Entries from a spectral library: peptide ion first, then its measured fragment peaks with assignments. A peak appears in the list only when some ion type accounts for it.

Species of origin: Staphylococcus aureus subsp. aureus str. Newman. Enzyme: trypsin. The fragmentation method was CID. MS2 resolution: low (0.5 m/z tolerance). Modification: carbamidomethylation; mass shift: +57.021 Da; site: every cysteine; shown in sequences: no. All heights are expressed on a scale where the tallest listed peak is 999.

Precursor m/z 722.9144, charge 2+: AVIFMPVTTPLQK
* 284.24, 48 b3
* 431.26, 72 b4
* 485.37, 182 y4
* 486.32, 53 y4 isotope
* 534.34, 82 a5
* 562.28, 190 b5
* 586.42, 52 y5
* 637.97, 80 y11++
* 687.45, 92 y6
* 688.37, 50 y6 isotope
* 713.59, 358 precursor-H2O++
* 883.62, 999 y8
* 960.54, 108 b9
* 1014.71, 166 y9
* 1161.74, 108 y10
Confidence: very high